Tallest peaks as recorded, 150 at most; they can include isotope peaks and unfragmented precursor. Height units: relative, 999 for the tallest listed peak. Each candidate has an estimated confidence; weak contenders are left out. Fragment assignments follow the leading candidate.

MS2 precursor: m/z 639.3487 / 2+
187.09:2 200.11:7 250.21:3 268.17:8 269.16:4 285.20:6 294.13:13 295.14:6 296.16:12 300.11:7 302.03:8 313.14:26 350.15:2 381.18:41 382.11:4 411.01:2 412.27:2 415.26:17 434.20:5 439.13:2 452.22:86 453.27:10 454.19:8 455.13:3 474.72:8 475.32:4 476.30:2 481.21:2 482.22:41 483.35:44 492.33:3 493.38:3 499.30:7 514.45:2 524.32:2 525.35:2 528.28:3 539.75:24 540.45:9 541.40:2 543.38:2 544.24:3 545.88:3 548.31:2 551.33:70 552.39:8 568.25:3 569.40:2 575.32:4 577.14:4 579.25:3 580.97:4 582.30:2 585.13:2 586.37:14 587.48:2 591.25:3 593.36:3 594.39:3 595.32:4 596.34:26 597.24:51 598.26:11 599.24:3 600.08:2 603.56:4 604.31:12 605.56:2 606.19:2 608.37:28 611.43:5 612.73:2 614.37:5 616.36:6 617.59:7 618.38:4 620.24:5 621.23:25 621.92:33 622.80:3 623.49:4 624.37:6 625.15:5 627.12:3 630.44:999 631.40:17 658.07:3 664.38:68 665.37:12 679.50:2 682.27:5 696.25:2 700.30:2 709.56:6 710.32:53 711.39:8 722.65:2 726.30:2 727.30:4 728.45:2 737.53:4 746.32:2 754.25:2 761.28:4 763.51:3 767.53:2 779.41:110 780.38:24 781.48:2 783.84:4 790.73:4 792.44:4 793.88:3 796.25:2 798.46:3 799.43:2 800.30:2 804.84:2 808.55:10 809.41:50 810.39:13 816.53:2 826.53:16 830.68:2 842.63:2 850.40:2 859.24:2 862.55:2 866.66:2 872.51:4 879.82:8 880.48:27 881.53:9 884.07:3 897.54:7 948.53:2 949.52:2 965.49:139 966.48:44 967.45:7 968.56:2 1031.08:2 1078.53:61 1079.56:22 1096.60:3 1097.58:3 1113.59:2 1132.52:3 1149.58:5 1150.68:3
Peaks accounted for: y3 (381.18), y4 (452.22), y5 (551.33), y6 (664.38), y7 (779.41), y8 (965.49), y8^2+ (483.35), y9 (1078.53), y9^2+ (539.75), b3 (313.14), b4-NH3 (482.22), b5-H2O (596.34), b5-NH3 (597.24), b6-NH3 (710.32), b7-NH3 (809.41), b8-NH3 (880.48), prec-H2O^2+ (630.44), y3 isotope (382.11), y4 isotope (453.27), y5 isotope (552.39), b5-NH3 isotope (598.26), y6 isotope (665.37), b6-NH3 isotope (711.39), y7 isotope (780.38), b7-NH3 isotope (810.39), b8-NH3 isotope (881.53), y9 isotope (1079.56)
Best match: QAIWDLVASFK (prob. 99%)
Modified residues: none | Error: +1.0 ppm | Backbone bonds with an ion: 7 of 10 | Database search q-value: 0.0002 | Protein: Doxorubicin resistance ATP-binding protein DrrA (drrA, P9WQL9) | Taxon: Mycobacterium tuberculosis | Observed mass: 1276.683 Da | Stretches of unproven order: Q1-A2, S9-K11

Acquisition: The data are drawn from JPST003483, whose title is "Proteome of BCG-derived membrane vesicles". Sample species: Mycobacterium tuberculosis variant bovis BCG. The proteomes of membrane vesicles (extracellular vesicles) from Mycobacterium bovis BCG were compared between two culture conditions: static culture in Sauton's medium, used for vaccine production, and planktonic culture in Mueller-Hinton II broth. Two samples came from each condition. Sample conditions: strain: BCG; material: membrane vesicles; extract: SDS-PAGE in-gel tryptic digest. For digestion, trypsin was used. Source instrument: LTQ Orbitrap Velos Pro. Fragment m/z values are accurate only to about 0.5.